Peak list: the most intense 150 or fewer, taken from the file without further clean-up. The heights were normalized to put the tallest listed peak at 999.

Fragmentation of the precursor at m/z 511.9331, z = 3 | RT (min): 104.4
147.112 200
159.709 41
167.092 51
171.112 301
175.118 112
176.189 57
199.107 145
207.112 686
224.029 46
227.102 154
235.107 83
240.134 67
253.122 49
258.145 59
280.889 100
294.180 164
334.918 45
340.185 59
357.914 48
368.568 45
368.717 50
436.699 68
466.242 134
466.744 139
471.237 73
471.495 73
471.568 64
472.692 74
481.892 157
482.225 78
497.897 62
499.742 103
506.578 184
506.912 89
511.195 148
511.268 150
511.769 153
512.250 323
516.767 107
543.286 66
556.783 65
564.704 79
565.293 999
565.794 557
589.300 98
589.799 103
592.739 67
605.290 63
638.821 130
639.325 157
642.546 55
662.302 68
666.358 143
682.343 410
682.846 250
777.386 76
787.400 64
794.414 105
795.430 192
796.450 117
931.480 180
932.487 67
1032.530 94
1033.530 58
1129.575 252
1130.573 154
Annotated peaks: {"147.11": "y1 +K", "294.18": "y2 +F", "666.36": "y5 +WSV", "794.41": "y6 +Q", "931.48": "y7 +H", "466.24": "y7++", "1032.53": "y8 +T", "516.77": "y8++", "1129.58": "y9 +P", "565.29": "y9++", "638.82": "y10++ +F", "682.34": "y11++ +S", "171.11": "b2 +GI", "258.15": "b3 +S", "777.39": "y6-NH3", "556.78": "y9-NH3++", "240.13": "b3-H2O", "199.11": "int. PT", "207.11": "int. SF-CO", "235.11": "int. SF", "466.74": "y7++ M+1", "565.79": "y9++ M+1", "639.33": "y10++ M+1", "682.85": "y11++ M+1", "932.49": "y7 M+1", "1033.53": "y8 M+1", "1130.57": "y9 M+1"}
Shortlist:
1) GISFPTHQWSVFK (confident, 99%)
Elemental formula: C74H104N18O18
Monoisotopic mass: 1532.7776 Da
Intensity explained: 61%
Bonds covered: 9 of 12
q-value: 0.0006
Observed mass: 1532.777 Da

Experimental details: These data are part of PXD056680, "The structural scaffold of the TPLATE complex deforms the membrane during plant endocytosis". The origin of the sample is Arabidopsis thaliana. Digestion was done with trypsin.